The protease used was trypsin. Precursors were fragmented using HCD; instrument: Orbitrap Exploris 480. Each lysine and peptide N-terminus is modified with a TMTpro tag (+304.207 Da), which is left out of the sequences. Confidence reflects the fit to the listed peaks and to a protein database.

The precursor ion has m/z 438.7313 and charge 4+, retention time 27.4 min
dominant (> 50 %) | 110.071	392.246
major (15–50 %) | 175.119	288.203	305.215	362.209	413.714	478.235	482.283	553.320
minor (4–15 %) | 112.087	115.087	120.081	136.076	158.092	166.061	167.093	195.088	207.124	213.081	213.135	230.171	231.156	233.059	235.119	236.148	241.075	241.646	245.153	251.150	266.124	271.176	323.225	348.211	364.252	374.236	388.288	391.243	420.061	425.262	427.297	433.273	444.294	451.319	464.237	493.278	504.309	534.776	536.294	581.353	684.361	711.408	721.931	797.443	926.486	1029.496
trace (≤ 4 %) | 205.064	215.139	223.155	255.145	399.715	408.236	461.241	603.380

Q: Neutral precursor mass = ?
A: Multiplying (m/z − 1.00728) by 4 gives a neutral mass of 1750.896 Da.

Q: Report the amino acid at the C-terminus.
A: Arginine, i.e. R.

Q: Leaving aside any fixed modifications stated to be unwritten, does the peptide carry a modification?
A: The answer is no.

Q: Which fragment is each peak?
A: 175.12 y(1) +R; 288.20 y(2) +L; 425.26 y(3) +H; 213.14 y(3) 2+; 482.28 y(4) +G; 241.65 y(4) 2+; 553.32 y(5) +A; 684.36 y(6) +M; 797.44 y(7) +L; 926.49 y(8) +E; 1029.50 y(9) +C; 392.25 b(1) +S; 362.21 b(4) 2+ +PPH; 413.71 b(5) 2+ +C; 478.24 b(6) 2+ +E; 534.78 b(7) 2+ +L; 158.09 y(1)-NH3; 271.18 y(2)-NH3; 408.24 y(3)-NH3; 536.29 y(5)-NH3; 364.25 a(1); 167.09 GH-CO internal; 195.09 GH internal; 205.06 CE-CO internal; 207.12 PH-CO internal; 213.08 HC-CO internal; 223.16 HL-CO internal; 233.06 CE internal; 235.12 PH internal; 241.08 HC internal; 251.15 HL internal; 266.12 AGH internal; 110.07 imm H; 112.09 imm R-NH3; 305.22 tag ion

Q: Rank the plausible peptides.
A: SPPHCELMAGHLR [99%]

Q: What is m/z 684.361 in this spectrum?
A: Ion: y(6). m/z: 684.361. Corresponds to the last 6 residues (MAGHLR), charge 1+.